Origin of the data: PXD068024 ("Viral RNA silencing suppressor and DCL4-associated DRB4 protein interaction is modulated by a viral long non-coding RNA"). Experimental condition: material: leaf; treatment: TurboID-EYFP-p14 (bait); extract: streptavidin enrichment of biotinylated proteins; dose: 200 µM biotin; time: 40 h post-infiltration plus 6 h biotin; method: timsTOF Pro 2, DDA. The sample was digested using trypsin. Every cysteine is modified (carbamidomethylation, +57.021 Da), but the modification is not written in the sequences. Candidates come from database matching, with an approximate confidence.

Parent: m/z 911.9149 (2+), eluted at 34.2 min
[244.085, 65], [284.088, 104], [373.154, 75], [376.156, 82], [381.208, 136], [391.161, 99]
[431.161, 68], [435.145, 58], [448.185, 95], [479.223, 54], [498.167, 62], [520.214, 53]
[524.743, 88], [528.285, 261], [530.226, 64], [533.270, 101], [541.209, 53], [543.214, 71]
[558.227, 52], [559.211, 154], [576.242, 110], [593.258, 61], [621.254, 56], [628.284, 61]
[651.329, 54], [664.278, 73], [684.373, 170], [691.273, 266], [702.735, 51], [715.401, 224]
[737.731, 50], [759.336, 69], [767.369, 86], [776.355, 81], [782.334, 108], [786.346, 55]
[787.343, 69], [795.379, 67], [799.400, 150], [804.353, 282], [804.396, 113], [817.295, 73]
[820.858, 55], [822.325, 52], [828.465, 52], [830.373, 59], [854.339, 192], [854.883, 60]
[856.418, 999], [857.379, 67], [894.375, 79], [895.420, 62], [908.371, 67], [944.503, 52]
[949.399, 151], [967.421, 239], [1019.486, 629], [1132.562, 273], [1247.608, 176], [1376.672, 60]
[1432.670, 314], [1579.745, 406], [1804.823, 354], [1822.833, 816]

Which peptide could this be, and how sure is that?
GGEFGQDIYGDGVFAYK (prob. 0.99)

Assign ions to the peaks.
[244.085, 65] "none", [284.088, 104] "none", [373.154, 75] "b4-H2O", [376.156, 82] "none", [381.208, 136] "y3", [391.161, 99] "b4"
[431.161, 68] "none", [435.145, 58] "none", [448.185, 95] "b5", [479.223, 54] "none", [498.167, 62] "none", [520.214, 53] "none"
[524.743, 88] "none", [528.285, 261] "y4", [530.226, 64] "none", [533.270, 101] "none", [541.209, 53] "none", [543.214, 71] "none"
[558.227, 52] "b6-H2O", [559.211, 154] "b6-NH3", [576.242, 110] "b6", [593.258, 61] "none", [621.254, 56] "none", [628.284, 61] "none"
[651.329, 54] "none", [664.278, 73] "none", [684.373, 170] "y6", [691.273, 266] "b7", [702.735, 51] "none", [715.401, 224] "none"
[737.731, 50] "none", [759.336, 69] "none", [767.369, 86] "none", [776.355, 81] "a8", [782.334, 108] "none", [786.346, 55] "b8-H2O"
[787.343, 69] "none", [795.379, 67] "none", [799.400, 150] "y7", [804.353, 282] "b8", [804.396, 113] "none", [817.295, 73] "none"
[820.858, 55] "none", [822.325, 52] "none", [828.465, 52] "none", [830.373, 59] "none", [854.339, 192] "none", [854.883, 60] "y15++"
[856.418, 999] "y8", [857.379, 67] "none", [894.375, 79] "none", [895.420, 62] "none", [908.371, 67] "none", [944.503, 52] "none"
[949.399, 151] "b9-H2O", [967.421, 239] "b9", [1019.486, 629] "y9", [1132.562, 273] "y10", [1247.608, 176] "y11", [1376.672, 60] "none"
[1432.670, 314] "y13", [1579.745, 406] "y14", [1804.823, 354] "none", [1822.833, 816] "prec"

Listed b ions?
b4, b5, b6, b7, b8 and b9.

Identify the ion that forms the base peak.
Peak at m/z 856.418, assigned y8: the last 8 residues (GDGVFAYK), charge 1+.